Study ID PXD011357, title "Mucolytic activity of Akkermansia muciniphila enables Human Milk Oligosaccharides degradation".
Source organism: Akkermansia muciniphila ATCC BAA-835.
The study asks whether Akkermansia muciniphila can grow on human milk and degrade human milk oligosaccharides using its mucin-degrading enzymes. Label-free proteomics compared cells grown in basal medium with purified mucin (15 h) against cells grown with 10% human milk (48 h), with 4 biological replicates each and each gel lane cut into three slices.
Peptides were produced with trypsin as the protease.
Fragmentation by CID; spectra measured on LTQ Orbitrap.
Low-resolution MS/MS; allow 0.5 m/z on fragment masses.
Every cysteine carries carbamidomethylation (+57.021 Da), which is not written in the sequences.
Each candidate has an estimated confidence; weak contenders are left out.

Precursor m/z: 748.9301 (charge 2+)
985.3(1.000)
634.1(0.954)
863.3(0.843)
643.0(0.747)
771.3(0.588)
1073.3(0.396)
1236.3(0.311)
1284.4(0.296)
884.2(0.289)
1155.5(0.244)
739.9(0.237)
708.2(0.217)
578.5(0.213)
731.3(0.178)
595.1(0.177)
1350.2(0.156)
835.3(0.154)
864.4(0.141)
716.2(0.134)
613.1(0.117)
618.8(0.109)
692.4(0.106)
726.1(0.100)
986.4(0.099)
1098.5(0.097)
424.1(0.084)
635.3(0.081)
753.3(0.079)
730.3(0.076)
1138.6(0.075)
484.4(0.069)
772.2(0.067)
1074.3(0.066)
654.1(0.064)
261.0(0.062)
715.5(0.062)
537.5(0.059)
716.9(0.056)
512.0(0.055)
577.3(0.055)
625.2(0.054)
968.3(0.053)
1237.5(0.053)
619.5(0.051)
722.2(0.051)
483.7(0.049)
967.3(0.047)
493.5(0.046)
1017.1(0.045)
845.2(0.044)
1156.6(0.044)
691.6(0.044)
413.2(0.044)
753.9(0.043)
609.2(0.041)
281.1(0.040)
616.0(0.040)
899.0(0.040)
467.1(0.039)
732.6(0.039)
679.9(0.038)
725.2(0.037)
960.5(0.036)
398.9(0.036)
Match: LVEGITLHPIYNK
Posterior probability: 99%
Could also be: none
Formula: C70H113N17O19
Calculated mass: 1495.8399 Da
Error: +3.9 ppm
Backbone bonds with an ion: 11 of 12
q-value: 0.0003
Protein: Methylmalonyl-CoA mutase (Amuc_1984, B2UNS9)
Labelled peaks: y2 +NK (261.0), y3 +Y (424.1), y5 +PI (634.1), y6 +H (771.3), y7 +L (884.2), y8 +T (985.3), y9 +I (1098.5), y10 +G (1155.5), y10 2+ (578.5), y11 +E (1284.4), y11 2+ (643.0), y12 2+ +V (692.4), b4 (398.9), b5 +I (512.0), b6 +T (613.1), b7 +L (726.1), b8 +H (863.3), b9 +P (960.5), b10 +I (1073.3), b11 +Y (1236.3), b11 2+ (618.8), y6-H2O (753.3), y8-H2O (967.3), y8-NH3 (968.3), b6-H2O (595.1), b7-H2O (708.2), b8-H2O (845.2), a8 (835.3), precursor-H2O 2+ (739.9), y5 iso1 (635.3), y6 iso1 (772.2), b8 iso1 (864.4), y8 iso1 (986.4), b10 iso1 (1074.3), y10 iso1 (1156.6), b11 iso1 (1237.5)